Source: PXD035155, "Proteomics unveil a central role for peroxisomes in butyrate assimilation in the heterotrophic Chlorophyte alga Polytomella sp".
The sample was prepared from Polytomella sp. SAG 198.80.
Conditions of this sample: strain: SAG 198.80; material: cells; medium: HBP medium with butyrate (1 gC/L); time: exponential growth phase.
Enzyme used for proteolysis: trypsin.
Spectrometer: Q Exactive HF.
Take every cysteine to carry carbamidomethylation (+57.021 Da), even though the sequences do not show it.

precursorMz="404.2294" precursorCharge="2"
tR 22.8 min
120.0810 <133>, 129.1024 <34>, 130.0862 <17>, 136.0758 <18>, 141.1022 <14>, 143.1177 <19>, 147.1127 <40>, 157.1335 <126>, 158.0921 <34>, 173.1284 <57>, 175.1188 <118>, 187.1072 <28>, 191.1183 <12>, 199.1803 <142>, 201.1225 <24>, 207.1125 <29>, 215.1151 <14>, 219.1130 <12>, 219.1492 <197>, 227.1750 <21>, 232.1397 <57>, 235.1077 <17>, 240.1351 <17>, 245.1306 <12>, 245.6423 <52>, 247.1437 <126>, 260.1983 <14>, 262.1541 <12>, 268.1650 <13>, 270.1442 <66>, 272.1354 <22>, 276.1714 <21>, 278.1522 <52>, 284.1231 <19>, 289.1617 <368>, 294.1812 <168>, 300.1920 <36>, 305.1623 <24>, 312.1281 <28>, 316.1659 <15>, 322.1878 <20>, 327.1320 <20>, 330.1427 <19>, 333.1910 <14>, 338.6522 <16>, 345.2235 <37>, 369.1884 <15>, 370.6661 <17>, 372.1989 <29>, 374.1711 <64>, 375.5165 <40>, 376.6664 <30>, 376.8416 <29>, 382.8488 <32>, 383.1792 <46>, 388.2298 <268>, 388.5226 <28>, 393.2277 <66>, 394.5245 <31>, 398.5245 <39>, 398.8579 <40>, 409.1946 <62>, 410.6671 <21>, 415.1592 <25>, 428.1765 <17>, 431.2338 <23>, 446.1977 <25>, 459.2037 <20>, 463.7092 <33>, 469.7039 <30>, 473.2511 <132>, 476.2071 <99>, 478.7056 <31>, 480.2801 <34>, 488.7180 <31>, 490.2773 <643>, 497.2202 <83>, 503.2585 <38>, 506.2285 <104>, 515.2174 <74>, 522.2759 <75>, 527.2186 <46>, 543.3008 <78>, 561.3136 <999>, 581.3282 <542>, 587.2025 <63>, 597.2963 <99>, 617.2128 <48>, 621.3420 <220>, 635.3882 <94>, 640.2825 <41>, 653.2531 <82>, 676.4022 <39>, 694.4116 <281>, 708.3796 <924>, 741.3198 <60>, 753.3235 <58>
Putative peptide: VFAPAFR - 99%
Formula: C40H58N10O8; Theoretical neutral mass: 806.4439 Da; Error: +0.4 ppm; Bond coverage: 6 of 6; From protein: DnaJ homolog subfamily C member 2 (PPAR00522_LOCUS4686, A0A7S0USX6); Neutral mass: 806.444 Da
Fragment ions: 120.0810 -> imm F, 158.0921 -> y1-NH3, 175.1188 -> y1, 191.1183 -> internal FA-CO, 219.1130 -> internal FA, 219.1492 -> a2, 240.1351 -> internal APA, 245.6423 -> y4 2+, 247.1437 -> b2, 305.1623 -> y2-NH3, 316.1659 -> internal FAP, 322.1878 -> y2, 393.2277 -> y3, 473.2511 -> y4-NH3, 490.2773 -> y4, 561.3136 -> y5, 708.3796 -> y6